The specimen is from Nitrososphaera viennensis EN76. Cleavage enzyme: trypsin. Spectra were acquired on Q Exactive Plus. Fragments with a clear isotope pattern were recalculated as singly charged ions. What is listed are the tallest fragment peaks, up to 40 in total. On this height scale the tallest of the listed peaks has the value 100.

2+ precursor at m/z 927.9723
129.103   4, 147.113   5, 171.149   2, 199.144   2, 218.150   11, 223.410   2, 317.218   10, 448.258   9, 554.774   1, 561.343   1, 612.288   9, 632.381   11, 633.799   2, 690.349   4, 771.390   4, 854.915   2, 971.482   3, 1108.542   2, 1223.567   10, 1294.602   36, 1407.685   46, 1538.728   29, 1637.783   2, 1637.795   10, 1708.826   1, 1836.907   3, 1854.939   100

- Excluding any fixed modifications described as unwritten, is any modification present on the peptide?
  The answer is no.

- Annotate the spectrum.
  1854.939,precursor+
1407.685,b13+
1294.602,b12+
1538.728,b14+
218.150,y2+
632.381,y6+
317.218,y3+
1223.567,b11+
1637.795,b15+
612.288,b11++
448.258,y4+
147.113,y1+
771.390,y14++
129.103,y1-H2O+
971.482,b9+
171.149,a2+
199.144,b2+
1108.542,b10+
854.915,b16++
554.774,b10++
561.343,y5+
1708.826,b16+

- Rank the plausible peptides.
  VVDEADRSVHDALMVAK
Confidence in the match: 0.99

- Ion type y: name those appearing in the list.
  y1, y2, y3, y4, y5, y6 and y14.